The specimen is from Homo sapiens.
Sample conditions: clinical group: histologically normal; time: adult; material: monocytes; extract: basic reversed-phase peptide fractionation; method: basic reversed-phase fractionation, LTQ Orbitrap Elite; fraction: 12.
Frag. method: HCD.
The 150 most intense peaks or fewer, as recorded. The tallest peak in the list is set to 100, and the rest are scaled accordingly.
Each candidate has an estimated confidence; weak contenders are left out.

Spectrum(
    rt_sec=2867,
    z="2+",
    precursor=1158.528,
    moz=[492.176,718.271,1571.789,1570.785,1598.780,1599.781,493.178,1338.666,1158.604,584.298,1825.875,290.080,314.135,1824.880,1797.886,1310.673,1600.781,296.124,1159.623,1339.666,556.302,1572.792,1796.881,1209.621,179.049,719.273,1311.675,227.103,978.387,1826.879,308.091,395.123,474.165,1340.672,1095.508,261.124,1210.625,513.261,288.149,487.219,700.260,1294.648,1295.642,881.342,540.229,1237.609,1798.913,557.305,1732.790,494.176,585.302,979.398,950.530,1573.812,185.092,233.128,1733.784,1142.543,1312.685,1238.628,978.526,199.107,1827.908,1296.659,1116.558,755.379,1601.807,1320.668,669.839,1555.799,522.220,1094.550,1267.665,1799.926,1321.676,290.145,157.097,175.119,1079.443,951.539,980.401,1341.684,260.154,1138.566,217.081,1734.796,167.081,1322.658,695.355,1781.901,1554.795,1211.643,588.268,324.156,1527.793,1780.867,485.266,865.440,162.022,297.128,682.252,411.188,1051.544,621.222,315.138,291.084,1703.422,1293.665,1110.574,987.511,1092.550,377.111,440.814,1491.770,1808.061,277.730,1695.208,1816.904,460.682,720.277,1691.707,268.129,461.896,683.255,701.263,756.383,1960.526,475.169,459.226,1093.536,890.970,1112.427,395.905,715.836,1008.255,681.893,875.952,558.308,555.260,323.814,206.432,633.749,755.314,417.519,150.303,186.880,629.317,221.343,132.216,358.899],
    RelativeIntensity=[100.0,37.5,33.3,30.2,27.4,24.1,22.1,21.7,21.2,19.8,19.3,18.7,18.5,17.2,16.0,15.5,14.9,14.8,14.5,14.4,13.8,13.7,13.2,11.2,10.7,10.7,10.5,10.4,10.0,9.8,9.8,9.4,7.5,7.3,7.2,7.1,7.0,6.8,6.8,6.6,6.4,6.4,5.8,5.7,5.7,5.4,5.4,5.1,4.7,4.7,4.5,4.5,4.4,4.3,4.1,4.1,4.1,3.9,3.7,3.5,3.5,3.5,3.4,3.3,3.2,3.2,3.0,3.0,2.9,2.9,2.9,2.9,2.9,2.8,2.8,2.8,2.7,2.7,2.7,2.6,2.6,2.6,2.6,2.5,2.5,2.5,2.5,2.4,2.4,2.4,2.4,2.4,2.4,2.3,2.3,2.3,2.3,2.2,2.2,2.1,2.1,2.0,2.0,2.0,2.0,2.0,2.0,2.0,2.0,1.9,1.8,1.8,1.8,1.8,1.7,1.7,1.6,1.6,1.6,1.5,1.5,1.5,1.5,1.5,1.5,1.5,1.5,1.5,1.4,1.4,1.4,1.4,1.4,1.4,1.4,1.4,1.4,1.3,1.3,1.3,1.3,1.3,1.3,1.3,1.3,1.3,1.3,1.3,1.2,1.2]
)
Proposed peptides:
- RMPQAPPSLC[+57.0215]VTPYPEPSEC[+57.0215] 99%
Formula: C99H154N26O32S3; Share of listed intensity explained: 79%; Backbone bonds with an ion: 14 of 19; Source protein: Valine--tRNA ligase (VARS1, P26640); Precursor neutral mass: 2315.041 Da; Order not fixed by the main ion series: R1-M2, P3-Q4, P6-S8, C10-V11
Explained peaks: [(492.18, "y4"), (718.27, "y6"), (1571.79, "a14 isotope"), (1570.79, "a14"), (1598.78, "b14"), (1599.78, "b14 isotope"), (493.18, "y4 isotope"), (1338.67, "b12"), (584.30, "b5"), (1825.88, "b16 isotope"), (290.08, "y2-H2O"), (314.14, "int. EPS"), (1824.88, "b16"), (1797.89, "a16 isotope"), (1310.67, "a12"), (1600.78, "b14 2nd isotope"), (296.12, "int. EPS-H2O"), (1339.67, "b12 isotope"), (556.30, "a5"), (1572.79, "a14 2nd isotope"), (1796.88, "a16"), (1209.62, "a11"), (179.05, "y1"), (719.27, "y6 isotope"), (1311.68, "a12 isotope"), (227.10, "int. PE"), (978.39, "y8"), (1826.88, "b16 2nd isotope"), (308.09, "y2"), (395.12, "y3"), (474.17, "y4-H2O"), (1340.67, "b12 2nd isotope"), (261.12, "int. PY"), (1210.63, "a11 isotope"), (513.26, "b4"), (288.15, "b2"), (487.22, "int. PYPE"), (700.26, "y6-H2O"), (881.34, "y7"), (540.23, "int. PEPSE"), (1237.61, "b11"), (557.31, "a5 isotope"), (585.30, "b5 isotope"), (979.40, "y8 isotope"), (950.53, "a9"), (185.09, "int. PS"), (233.13, "int. PY-CO"), (1312.69, "a12 2nd isotope"), (978.53, "b9"), (199.11, "int. TP"), (1320.67, "b12-H2O"), (669.84, "b12++"), (1321.68, "b12-H2O isotope"), (157.10, "int. PS-CO"), (1079.44, "y9"), (951.54, "a9 isotope"), (980.40, "y8 2nd isotope"), (1341.68, "b12 3rd isotope"), (260.15, "a2"), (217.08, "int. SE"), (167.08, "int. PS-H2O"), (324.16, "int. PEP"), (485.27, "a4"), (865.44, "b8"), (297.13, "int. EPS-H2O isotope"), (411.19, "int. PEPS"), (621.22, "y5"), (315.14, "int. EPS isotope"), (291.08, "y2-H2O isotope"), (377.11, "y3-H2O"), (720.28, "y6 2nd isotope"), (701.26, "y6-H2O isotope"), (475.17, "y4-H2O isotope"), (459.23, "int. TPYP"), (558.31, "a5 2nd isotope"), (555.26, "int. PPSLC[+57.0215]")]